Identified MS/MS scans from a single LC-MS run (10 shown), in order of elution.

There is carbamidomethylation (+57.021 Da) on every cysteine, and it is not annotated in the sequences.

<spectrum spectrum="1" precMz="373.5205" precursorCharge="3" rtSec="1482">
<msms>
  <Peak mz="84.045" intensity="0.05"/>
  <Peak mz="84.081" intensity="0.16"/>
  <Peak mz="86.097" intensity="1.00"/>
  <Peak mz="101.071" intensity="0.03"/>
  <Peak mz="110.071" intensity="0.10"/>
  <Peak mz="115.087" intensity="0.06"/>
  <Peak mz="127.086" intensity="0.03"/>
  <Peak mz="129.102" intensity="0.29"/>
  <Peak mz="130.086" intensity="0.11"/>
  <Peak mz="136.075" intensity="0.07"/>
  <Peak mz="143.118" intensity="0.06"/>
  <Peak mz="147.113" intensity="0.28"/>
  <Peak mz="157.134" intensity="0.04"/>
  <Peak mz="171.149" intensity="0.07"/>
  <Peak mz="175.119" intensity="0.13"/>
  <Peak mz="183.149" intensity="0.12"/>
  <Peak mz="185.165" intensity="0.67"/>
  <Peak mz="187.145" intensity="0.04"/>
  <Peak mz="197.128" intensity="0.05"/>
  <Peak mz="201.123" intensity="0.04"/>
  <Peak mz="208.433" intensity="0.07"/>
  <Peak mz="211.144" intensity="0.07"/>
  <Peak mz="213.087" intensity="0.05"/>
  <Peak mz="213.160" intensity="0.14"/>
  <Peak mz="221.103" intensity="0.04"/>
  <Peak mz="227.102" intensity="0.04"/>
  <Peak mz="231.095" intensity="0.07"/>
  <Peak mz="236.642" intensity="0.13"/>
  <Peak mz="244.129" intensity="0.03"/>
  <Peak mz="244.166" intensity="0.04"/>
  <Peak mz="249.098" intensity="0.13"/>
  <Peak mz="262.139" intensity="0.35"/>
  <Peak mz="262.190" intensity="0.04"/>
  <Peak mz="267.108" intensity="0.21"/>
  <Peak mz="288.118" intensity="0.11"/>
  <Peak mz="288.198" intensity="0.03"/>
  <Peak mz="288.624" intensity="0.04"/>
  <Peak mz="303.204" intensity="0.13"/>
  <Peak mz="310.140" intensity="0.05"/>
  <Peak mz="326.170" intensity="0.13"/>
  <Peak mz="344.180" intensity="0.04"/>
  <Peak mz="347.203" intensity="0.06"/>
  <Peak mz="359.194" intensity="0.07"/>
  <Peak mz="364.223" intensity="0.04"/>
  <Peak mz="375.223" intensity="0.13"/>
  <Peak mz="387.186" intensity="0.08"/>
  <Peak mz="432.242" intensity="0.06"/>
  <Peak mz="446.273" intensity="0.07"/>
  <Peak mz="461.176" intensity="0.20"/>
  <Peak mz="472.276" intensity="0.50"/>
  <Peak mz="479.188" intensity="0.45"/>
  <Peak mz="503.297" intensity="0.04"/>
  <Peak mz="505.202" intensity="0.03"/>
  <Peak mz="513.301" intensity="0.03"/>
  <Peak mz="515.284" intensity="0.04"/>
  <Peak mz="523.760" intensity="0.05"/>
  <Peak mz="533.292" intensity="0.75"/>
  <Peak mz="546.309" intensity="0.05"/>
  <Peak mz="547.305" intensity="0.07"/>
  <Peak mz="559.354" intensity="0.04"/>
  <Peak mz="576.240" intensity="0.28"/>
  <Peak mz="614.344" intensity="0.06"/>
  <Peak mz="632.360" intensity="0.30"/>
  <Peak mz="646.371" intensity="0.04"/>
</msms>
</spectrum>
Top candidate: EHPDPAPLDK (0.99)
From protein: Chromosome partitioning protein ParA (RAM_30820, A0A9R0UB96)
Order not shown by the fragments: E1-H2, P3-D4
Assignments: 86.097 immonium L/I, 472.276 y4, 479.188 b4, 262.139 y2, 129.102 y1-H2O, 147.113 y1, 576.240 b5, 267.108 b2, 461.176 b4-H2O, 84.081 immonium K-NH3, 236.642 y4(2+), 249.098 b2-H2O, 326.170 int. PLD, 375.223 y3, 183.149 int. PL-CO, 130.086 y1-NH3, 110.071 immonium H, 211.144 int. PL, 231.095 b4-H2O(2+), 310.140 int. PDP, 213.087 int. PD, 84.045 immonium E-H2O, 288.624 b5(2+), 244.129 y2-H2O

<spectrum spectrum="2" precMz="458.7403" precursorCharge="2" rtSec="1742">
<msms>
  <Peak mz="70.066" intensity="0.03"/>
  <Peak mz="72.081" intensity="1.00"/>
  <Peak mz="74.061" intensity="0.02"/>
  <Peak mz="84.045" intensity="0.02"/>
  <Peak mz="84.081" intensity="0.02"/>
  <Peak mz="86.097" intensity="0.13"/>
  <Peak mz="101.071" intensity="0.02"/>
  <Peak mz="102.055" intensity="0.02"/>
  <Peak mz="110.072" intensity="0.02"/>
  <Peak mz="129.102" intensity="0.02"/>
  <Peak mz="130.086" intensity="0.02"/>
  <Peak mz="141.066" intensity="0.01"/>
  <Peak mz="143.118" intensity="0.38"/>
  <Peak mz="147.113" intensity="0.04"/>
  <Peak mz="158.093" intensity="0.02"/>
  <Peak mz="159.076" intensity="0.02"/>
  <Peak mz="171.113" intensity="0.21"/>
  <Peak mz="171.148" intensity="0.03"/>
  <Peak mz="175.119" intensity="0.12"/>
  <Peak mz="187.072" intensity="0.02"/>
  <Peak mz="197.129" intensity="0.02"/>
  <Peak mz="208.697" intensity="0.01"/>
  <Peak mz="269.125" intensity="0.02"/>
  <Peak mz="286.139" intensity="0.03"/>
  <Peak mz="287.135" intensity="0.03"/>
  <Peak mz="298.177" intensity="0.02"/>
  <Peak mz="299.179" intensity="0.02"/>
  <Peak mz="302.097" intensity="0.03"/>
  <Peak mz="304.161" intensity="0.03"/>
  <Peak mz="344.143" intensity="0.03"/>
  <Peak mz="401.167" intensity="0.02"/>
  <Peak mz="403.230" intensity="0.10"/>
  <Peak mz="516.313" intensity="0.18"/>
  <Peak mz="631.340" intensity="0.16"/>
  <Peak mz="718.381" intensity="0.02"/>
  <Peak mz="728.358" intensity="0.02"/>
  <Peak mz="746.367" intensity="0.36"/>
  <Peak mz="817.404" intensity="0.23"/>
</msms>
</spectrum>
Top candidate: VADDLVER (0.99)
From protein: RNA helicase (RAM_05630, A0A9R0NS15)
Order not shown by the fragments: none
Assignments: 72.081 immonium V, 143.118 a2, 746.367 y6, 817.404 y7, 171.113 b2, 516.313 y4, 631.340 y5, 86.097 immonium L/I, 175.119 y1, 403.230 y3, 304.161 y2, 344.143 int. DDL, 302.097 int. ADD, 287.135 y2-NH3, 286.139 b3, 187.072 int. AD, 159.076 int. AD-CO, 401.167 b4, 84.045 immonium E-H2O, 728.358 y6-H2O, 158.093 y1-NH3, 102.055 immonium E

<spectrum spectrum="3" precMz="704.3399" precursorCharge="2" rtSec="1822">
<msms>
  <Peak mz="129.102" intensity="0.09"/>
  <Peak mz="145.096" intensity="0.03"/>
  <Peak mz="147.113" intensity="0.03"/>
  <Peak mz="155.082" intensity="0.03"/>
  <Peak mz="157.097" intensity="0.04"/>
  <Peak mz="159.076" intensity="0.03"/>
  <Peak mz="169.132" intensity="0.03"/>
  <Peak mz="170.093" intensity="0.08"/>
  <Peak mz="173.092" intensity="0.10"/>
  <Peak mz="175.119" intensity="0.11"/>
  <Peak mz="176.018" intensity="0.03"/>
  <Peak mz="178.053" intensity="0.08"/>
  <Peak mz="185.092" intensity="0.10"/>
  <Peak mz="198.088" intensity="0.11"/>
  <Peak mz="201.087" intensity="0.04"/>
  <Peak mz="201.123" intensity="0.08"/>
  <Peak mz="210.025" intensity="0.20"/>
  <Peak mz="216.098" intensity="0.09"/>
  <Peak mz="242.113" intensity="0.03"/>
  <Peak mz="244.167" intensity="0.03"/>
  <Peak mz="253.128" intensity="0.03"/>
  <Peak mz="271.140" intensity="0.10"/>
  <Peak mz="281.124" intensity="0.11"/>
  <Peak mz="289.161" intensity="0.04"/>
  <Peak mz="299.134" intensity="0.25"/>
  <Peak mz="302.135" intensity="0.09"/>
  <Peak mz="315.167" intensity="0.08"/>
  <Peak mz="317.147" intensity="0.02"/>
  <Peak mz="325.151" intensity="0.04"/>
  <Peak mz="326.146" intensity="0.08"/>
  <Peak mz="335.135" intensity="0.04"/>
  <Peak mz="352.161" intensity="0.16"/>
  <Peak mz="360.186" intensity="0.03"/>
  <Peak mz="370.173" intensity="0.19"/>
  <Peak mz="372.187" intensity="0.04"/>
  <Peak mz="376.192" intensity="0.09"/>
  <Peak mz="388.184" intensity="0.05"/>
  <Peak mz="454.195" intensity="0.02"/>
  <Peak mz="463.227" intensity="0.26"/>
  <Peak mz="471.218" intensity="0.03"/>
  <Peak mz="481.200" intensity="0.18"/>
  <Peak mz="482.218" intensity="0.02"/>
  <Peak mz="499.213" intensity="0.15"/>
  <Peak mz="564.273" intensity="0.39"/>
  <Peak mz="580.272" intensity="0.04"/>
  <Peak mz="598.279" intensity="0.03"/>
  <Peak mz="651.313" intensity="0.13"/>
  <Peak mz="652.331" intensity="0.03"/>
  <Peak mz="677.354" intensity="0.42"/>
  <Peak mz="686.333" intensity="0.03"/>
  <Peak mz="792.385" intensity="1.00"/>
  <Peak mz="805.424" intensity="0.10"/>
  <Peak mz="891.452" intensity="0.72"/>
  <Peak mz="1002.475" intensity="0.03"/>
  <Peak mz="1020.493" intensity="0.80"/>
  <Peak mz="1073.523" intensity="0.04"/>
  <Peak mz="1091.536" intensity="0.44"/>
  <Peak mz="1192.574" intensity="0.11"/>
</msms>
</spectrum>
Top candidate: GGTTAEVDLTSSGGR (0.99)
From protein: DUF4097 domain-containing protein (RAM_32345, A0A9R0P267)
Order not shown by the fragments: G1-T3
Assignments: 792.385 y8, 1020.493 y10, 891.452 y9, 1091.536 y11, 677.354 y7, 564.273 y6, 463.227 y5, 299.134 b4-H2O, 370.173 b5-H2O, 499.213 b6-H2O, 198.088 b3-H2O, 1192.574 y12, 175.119 y1, 173.092 int. TA, 216.098 b3, 376.192 y4, 302.135 int. TAE, 388.184 b5, 1073.523 y11-H2O, 201.087 int. AE, 289.161 y3, 155.082 int. TA-H2O, 1002.475 y10-H2O, 598.279 b7-H2O, 159.076 int. GT, 145.096 int. TA-CO, 360.186 a5, 317.147 b4

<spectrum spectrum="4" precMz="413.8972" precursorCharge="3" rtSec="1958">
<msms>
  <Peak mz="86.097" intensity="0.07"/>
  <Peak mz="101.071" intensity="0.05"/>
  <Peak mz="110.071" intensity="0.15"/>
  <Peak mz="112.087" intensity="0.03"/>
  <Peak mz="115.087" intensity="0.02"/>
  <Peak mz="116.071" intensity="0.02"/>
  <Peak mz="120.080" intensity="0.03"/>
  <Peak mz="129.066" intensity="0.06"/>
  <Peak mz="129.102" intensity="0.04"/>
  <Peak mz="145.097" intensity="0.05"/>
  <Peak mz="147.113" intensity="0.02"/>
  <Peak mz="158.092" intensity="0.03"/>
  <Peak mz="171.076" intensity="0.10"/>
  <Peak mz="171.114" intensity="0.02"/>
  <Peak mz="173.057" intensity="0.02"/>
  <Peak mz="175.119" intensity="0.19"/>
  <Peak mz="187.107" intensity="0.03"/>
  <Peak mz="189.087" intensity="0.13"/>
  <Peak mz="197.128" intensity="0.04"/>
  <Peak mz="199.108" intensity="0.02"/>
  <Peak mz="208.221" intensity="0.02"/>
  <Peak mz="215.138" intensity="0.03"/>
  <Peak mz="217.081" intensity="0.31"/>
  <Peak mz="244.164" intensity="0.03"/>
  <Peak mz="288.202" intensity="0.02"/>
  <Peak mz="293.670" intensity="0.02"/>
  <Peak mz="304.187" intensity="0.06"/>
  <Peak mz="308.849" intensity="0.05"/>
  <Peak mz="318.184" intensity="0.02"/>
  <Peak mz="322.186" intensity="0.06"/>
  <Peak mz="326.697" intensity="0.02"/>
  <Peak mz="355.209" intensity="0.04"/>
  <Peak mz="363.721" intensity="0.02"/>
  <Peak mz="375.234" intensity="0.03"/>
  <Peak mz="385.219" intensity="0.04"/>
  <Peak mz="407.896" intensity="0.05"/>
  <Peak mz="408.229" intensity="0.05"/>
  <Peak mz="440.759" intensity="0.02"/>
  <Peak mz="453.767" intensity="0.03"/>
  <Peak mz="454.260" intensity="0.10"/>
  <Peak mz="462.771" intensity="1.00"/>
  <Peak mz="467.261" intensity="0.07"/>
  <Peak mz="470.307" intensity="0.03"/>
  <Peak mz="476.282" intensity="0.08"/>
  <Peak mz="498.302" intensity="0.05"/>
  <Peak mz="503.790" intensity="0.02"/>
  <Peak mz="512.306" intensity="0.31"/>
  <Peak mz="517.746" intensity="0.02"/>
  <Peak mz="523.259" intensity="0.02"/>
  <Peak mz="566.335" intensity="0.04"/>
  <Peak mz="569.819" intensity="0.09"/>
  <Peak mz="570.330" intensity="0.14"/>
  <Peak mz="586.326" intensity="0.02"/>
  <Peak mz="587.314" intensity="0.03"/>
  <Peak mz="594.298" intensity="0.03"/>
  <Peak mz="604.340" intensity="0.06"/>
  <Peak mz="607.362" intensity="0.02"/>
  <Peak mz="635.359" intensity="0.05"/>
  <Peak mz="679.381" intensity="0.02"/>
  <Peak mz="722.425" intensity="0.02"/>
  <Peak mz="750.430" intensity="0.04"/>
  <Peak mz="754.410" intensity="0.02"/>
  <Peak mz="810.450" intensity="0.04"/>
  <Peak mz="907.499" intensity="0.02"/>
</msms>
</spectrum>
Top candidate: TDVPTRPQVAR (0.99)
From protein: Galactokinase (RAM_12285, A0A9R0NUN5)
Order not shown by the fragments: P4-T5, P7-A10
Assignments: 462.771 y8(2+), 512.306 y9(2+), 217.081 b2, 175.119 y1, 570.330 y5, 189.087 a2, 454.260 y8-NH3(2+), 569.819 y10(2+), 408.229 prec-H2O(3+) isotope, 308.849 y8(3+), 101.071 immonium Q, 407.896 prec-H2O(3+), 197.128 int. VP, 810.450 y7-NH3, 355.209 y6-NH3(2+), 158.092 y1-NH3, 453.767 y8-H2O(2+), 112.087 immonium R-NH3, 171.114 int. VA, 363.721 y6(2+), 199.108 int. PT, 503.790 y9-NH3(2+)
Likely also present: VREIHQTSIR (3+), giving 288.202 y2, 375.234 y3, 385.219 b3, 476.282 y4, 498.302 b4, 604.340 y5, 635.359 b5

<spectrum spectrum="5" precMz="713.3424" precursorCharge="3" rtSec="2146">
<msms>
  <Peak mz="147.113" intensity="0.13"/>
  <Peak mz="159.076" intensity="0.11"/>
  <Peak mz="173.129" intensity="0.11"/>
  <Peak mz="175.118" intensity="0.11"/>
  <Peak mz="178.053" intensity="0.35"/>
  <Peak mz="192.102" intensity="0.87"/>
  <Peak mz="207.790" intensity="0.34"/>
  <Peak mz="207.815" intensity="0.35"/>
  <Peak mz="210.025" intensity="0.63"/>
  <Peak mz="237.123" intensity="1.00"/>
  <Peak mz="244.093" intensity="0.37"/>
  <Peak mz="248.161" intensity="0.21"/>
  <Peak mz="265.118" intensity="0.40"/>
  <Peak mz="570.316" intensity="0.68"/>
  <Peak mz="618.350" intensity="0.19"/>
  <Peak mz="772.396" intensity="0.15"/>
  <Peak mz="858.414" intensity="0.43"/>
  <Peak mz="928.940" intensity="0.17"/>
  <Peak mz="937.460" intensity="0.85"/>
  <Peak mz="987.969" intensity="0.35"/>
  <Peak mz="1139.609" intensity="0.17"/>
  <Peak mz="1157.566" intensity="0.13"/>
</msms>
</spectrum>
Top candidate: YTGTGDAFADHRIDEQITK (0.90)
From protein: Ribonuclease E (RAM_34405, A0A9R0UBS5)
Order not shown by the fragments: G3-T4, G5-D6, A7-D10, H11-D14, E15-I17
Assignments: 237.123 a2, 937.460 y17(2+), 570.316 y9(2+), 858.414 y15(2+), 265.118 b2, 244.093 int. GDA, 987.969 y18(2+), 248.161 y2, 618.350 y5, 928.940 y17-NH3(2+), 1139.609 y9, 772.396 y13(2+), 147.113 y1, 159.076 int. TG

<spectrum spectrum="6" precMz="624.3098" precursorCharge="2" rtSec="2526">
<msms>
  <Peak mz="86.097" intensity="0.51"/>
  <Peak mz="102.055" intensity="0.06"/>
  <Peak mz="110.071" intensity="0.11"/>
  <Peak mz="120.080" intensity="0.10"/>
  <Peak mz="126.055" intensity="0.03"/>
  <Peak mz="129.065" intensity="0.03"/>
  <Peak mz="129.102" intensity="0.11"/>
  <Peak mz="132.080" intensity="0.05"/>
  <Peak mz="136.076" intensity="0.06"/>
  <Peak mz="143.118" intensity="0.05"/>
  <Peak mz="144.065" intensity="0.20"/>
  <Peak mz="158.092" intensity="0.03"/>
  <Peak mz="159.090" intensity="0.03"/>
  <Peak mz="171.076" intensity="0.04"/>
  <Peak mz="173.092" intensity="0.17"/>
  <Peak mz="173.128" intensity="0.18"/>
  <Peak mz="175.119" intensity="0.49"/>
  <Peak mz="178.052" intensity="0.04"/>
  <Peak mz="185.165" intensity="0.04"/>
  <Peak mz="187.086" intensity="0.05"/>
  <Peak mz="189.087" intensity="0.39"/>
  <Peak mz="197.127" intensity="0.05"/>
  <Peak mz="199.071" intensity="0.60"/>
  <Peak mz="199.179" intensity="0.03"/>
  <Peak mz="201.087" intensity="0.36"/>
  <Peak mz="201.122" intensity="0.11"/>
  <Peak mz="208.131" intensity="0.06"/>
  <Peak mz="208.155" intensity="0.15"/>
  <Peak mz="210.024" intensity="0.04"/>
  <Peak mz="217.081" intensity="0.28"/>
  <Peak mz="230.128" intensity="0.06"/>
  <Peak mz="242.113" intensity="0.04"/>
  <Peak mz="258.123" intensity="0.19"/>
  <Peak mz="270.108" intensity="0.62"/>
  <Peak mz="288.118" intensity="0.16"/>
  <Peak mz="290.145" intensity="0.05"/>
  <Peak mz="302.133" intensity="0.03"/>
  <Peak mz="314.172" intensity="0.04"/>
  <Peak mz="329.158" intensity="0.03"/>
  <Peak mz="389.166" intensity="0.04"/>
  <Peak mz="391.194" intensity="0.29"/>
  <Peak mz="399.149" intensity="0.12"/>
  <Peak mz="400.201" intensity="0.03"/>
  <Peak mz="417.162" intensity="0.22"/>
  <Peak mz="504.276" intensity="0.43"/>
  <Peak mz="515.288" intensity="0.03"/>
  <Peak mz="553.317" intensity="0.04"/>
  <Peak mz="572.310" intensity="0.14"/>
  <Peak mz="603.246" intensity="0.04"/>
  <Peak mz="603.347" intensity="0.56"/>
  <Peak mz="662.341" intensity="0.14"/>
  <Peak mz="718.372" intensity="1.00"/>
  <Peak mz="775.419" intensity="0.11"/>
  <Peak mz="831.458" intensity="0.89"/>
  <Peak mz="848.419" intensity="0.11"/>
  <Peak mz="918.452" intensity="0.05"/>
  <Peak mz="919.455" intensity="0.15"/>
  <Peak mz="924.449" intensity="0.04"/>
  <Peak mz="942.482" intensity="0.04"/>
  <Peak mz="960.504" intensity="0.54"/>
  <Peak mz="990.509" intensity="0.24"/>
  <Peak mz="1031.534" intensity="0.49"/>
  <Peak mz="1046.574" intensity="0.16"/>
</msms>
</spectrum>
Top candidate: DTAELDVLTDR (0.99)
From protein: Two-component system response regulator (RAM_47490, A0A9R0P7V6)
Order not shown by the fragments: D1-T2
Assignments: 718.372 y6, 831.458 y7, 270.108 b3-H2O, 199.071 b2-H2O, 603.347 y5, 960.504 y8, 86.097 immonium L/I, 175.119 y1, 1031.534 y9, 504.276 y4, 189.087 a2, 201.087 int. AE, 391.194 y3, 217.081 b2, 417.162 b4, 173.092 int. TA, 288.118 b3, 399.149 b4-H2O, 102.055 immonium E, 290.145 y2, 942.482 y8-H2O, 389.166 a4, 314.172 int. AEL, 302.133 int. TAE, 158.092 y1-NH3

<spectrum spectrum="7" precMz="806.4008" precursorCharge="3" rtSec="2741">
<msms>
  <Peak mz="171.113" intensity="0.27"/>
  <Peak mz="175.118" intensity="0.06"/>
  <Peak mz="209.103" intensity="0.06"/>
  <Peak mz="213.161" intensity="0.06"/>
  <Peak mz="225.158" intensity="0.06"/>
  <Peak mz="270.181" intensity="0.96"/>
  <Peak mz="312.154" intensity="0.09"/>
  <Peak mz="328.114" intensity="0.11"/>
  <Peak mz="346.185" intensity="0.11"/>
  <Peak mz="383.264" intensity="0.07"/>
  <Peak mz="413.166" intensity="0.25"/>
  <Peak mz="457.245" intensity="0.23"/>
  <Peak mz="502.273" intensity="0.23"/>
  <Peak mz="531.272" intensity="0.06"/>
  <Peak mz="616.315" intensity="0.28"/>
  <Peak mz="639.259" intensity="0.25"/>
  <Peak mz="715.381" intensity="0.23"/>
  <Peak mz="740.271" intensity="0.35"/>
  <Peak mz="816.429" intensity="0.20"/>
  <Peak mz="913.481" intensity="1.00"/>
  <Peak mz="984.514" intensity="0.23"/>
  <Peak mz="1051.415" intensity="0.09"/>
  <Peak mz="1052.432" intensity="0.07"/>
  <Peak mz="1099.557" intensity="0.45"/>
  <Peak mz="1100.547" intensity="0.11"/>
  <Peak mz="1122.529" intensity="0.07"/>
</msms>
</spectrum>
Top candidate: GIVLPEGEPDDPVDAPTVNGVGNR (0.99)
From protein: Beta-phosphoglucomutase (RAM_15150, A0A9R0U8D6)
Order not shown by the fragments: G1-I2, P5-D11, P12-V13, G20-V21, G22-N23
Assignments: 913.481 y9, 270.181 b3, 1099.557 y11, 616.315 y6, 171.113 b2, 413.166 int. PEGE, 639.259 int. PDDPVD, 715.381 y7, 457.245 y9(2+), 984.514 y10, 502.273 y5, 816.429 y8, 328.114 int. PDD, 346.185 y3, 312.154 int. DPV, 1122.529 b11, 383.264 b4, 213.161 int. IV, 175.118 y1

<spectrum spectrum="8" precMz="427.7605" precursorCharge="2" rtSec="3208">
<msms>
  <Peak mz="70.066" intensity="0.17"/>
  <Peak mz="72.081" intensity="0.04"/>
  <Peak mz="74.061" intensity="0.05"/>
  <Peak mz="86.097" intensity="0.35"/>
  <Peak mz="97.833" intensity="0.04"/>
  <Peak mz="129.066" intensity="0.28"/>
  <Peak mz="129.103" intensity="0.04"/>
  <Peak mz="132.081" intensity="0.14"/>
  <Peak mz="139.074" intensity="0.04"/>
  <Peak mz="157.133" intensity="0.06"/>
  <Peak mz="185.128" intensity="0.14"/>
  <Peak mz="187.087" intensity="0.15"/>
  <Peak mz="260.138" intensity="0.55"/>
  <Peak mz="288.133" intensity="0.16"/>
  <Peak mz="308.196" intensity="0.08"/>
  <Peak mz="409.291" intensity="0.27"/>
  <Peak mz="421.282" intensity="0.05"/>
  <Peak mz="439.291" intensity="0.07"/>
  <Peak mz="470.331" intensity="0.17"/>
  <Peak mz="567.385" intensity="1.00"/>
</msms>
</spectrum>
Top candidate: TWPPLLK (0.85)
From protein: Anthranilate phosphoribosyltransferase (trpD, A0A9R0NU66)
Order not shown by the fragments: T1-W2, P4-K7
Assignments: 567.385 y5, 260.138 a2, 86.097 immonium L/I, 70.066 immonium P, 470.331 y4, 288.133 b2, 308.196 int. PPL, 421.282 int. PPLL, 74.061 a1, 129.103 y1-H2O

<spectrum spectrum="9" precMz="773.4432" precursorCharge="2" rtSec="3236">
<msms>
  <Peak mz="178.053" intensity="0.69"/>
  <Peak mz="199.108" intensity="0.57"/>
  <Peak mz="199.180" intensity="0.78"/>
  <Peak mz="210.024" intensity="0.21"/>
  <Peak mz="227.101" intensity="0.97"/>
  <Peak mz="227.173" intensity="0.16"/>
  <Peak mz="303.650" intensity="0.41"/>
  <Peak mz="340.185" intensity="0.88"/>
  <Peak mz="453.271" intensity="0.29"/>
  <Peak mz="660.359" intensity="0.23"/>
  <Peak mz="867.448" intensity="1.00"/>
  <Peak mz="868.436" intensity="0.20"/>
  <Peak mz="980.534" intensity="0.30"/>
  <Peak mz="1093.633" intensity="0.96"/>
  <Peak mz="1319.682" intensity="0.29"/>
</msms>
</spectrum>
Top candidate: LLPELITYEDVLK (0.90)
From protein: DNA segregation ATPase FtsK/SpoIIIE (RAM_03670, A0A9R0NRF2)
Order not shown by the fragments: P3-E4, T7-K13
Assignments: 867.448 y7, 227.101 int. PE, 1093.633 y9, 340.185 int. LPE, 199.180 a2, 199.108 int. PE-CO, 980.534 y8, 453.271 b4, 660.359 y11(2+), 227.173 b2

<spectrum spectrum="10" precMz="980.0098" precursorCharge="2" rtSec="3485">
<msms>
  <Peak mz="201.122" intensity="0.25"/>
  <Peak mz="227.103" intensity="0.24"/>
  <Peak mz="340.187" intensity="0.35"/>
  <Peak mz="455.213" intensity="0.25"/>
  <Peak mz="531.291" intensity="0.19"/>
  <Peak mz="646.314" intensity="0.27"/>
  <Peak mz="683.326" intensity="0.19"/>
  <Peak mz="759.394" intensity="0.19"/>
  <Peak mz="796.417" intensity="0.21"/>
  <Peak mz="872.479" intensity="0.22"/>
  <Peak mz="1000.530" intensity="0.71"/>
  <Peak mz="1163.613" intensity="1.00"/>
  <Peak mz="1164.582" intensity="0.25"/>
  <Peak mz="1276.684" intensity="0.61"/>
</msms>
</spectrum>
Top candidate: DIDPELLYQLIDVQER (0.90)
From protein: histidine kinase (RAM_07475, A0A9R0NSU0)
Order not shown by the fragments: D1-L6, V13-R16
Assignments: 1163.613 y9, 1000.530 y8, 1276.684 y10, 340.187 int. PEL, 646.314 y5, 201.122 a2, 455.213 int. IDPE, 227.103 int. PE, 872.479 y7, 796.417 b7, 531.291 y4, 683.326 b6, 759.394 y6

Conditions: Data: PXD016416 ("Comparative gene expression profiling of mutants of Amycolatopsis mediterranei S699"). The sample was prepared from Amycolatopsis mediterranei S699. Experimental condition: material: cells. Proteins were proteolysed with trypsin. Instrument used: Q Exactive.